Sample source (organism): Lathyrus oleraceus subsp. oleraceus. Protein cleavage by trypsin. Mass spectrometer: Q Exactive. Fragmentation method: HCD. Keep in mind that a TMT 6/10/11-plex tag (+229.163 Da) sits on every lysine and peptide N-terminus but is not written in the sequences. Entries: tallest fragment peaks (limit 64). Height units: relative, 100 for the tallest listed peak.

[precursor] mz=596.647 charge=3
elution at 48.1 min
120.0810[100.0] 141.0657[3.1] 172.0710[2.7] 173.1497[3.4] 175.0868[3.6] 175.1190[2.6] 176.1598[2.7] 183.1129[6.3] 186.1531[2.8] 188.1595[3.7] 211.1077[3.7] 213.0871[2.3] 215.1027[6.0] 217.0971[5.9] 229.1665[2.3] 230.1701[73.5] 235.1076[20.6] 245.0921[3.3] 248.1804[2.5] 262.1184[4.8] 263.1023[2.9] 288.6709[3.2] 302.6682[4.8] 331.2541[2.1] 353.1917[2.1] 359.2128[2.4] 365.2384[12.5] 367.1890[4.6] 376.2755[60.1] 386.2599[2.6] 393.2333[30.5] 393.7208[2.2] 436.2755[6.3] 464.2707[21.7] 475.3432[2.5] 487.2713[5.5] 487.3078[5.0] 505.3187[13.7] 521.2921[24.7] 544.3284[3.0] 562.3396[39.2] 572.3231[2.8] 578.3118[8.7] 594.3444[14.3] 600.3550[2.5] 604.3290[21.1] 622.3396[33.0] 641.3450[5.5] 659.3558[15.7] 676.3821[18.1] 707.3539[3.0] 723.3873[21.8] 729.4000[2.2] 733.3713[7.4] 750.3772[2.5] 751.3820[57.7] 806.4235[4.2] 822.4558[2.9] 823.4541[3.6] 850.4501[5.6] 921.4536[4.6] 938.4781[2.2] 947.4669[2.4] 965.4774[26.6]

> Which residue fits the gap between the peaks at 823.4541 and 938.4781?
Delta = 115.0240; match: aspartate (D) (residue mass 115.0269).

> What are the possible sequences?
YAGTEVDFNGEK
How sure: 0.99

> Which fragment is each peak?
120.0810  imm(F)
230.1701  intact tag
376.2755  y1
751.3820  b5
562.3396  y3
622.3396  b4
393.2333  b1
965.4774  b7
521.2921  b3
723.3873  a5
464.2707  b2
604.3290  b4-H2O
235.1076  int(DF-CO)
676.3821  y4
659.3558  y4-NH3
594.3444  a4
505.3187  y2
365.2384  a1
733.3713  b5-H2O
436.2755  a2
215.1027  int(VD)
850.4501  b6
487.3078  y2-H2O
262.1184  int(FN)
921.4536  y6-NH3
806.4235  y5-NH3
823.4541  y5
544.3284  y3-H2O
263.1023  int(DF)
822.4558  a6
172.0710  int(NG)
947.4669  b7-H2O
938.4781  y6